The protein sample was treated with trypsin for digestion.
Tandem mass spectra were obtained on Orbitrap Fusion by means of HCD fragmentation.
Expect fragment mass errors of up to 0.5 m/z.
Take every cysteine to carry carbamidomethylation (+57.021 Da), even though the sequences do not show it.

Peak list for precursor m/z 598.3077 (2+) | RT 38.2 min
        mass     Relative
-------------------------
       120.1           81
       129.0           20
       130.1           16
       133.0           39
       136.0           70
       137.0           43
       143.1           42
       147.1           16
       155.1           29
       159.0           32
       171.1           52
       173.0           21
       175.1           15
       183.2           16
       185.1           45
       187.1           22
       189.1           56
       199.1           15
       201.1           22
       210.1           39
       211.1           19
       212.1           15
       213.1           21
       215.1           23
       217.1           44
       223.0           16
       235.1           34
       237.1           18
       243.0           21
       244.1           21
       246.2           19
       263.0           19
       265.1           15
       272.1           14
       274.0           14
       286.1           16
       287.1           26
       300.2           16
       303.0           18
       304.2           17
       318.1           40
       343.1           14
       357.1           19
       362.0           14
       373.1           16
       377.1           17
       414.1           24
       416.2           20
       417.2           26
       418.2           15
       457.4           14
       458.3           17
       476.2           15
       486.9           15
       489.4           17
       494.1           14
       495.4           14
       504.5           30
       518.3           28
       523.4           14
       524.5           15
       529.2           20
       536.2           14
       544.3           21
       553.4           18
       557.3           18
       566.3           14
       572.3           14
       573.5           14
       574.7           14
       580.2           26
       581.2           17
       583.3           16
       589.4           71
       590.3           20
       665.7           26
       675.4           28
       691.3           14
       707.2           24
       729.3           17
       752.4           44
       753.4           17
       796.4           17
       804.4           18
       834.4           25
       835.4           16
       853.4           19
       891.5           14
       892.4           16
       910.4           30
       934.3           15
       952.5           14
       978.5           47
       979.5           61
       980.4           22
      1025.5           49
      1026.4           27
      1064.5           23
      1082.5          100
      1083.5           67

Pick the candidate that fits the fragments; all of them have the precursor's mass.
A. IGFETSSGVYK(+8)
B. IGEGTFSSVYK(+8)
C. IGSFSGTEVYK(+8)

B. Per candidate, the matched b and y ions number 6 for A, 10 for B and 6 for C.

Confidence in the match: high, 99%
Peak identities: imm F = 120.1 | imm Y = 136.0 | a2+ = 143.1 | y1+ = 155.1 | b2+ = 171.1 | a3+ = 272.1 | b3+ = 300.2 | y2+ = 318.1 | b4+ = 357.1 | y3+ = 417.2 | b5+ = 458.3 | y4+ or y9-H2O++ = 504.5 | p-H2O++ = 589.4 | y9+ = 1025.5 | y9+ isotope = 1026.4 | y10-H2O+ = 1064.5 | y10+ = 1082.5 | y10+ isotope = 1083.5